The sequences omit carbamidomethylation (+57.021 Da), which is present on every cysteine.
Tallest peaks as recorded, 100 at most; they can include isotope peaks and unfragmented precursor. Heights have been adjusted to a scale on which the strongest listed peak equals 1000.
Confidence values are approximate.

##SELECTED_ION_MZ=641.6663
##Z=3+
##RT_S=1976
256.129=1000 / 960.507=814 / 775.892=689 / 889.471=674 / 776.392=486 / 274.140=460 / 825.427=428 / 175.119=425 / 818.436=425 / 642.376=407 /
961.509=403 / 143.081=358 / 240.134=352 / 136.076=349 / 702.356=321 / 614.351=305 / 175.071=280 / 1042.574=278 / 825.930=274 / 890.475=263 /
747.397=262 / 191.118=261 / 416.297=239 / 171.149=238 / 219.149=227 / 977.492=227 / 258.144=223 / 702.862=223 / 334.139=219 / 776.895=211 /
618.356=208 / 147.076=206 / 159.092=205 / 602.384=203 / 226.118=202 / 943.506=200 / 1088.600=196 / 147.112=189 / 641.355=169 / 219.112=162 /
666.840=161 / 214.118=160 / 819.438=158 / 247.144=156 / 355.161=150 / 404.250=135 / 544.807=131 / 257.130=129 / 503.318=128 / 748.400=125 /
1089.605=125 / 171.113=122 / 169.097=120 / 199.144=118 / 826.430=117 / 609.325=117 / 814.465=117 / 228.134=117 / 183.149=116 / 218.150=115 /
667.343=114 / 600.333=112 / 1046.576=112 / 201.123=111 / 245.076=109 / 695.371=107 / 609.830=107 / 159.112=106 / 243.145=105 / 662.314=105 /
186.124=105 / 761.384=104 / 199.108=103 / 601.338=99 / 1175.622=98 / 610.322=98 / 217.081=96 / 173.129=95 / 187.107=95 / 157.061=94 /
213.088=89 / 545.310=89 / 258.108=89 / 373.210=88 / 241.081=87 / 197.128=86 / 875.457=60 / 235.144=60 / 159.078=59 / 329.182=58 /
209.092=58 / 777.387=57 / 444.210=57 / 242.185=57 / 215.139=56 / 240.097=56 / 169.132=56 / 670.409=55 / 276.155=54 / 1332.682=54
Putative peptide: SSVVFADEKAAAESDLKR
ID confidence: 99%
Formula: C82H135N23O30
Monoisotopic mass: 1921.9745 Da
Precursor error: +1.3 ppm
Matched intensity: 69%
Bonds covered: 14 of 17
Observed mass: 1921.977 Da
Stretches of unproven order: S14-D15, L16-K17
Ion assignments:
143.081  internal AA
147.076  a2
157.061  b2-H2O
159.112  internal SV-CO
169.097  internal SV-H2O
171.149  internal VV-CO
175.071  b2
175.119  y1
187.107  internal SV
191.118  internal FA-CO
199.144  internal VV
214.118  internal AAA
217.081  internal ES
219.112  internal FA
219.149  internal VF-CO
240.134  internal EK-H2O
242.185  internal LK
245.076  internal DE
247.144  internal VF
256.129  b3-H2O
257.130  b3-H2O iso1
258.144  internal EK
274.140  b3
329.182  internal EKA
334.139  internal FAD
373.210  b4
416.297  y3
444.210  internal ADEK
544.807  y10²⁺
545.310  y10²⁺ iso1
609.325  y11²⁺
609.830  y11²⁺ iso1
618.356  y5
666.840  y12²⁺
667.343  y12²⁺ iso1
702.356  y13²⁺
702.862  y13²⁺ iso1
747.397  y6
748.400  y6 iso1
775.892  y14²⁺
776.392  y14²⁺ iso1
776.895  y14²⁺ iso2
818.436  y7
819.438  y7 iso1
825.427  y15²⁺
825.930  y15²⁺ iso1
826.430  y15²⁺ iso2
889.471  y8
890.475  y8 iso1
960.507  y9
961.509  y9 iso1
1088.600  y10
1089.605  y10 iso1
1332.682  y12

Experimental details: The material is from Homo sapiens. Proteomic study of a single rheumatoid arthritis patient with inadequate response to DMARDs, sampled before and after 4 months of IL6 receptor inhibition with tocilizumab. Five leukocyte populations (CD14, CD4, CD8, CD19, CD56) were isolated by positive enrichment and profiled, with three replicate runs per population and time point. Sample conditions: clinical group: rheumatoid arthritis; material: CD14+ monocytes; method: LC-MS/MS Q Exactive. For digestion, trypsin was used. Frag. method: HCD.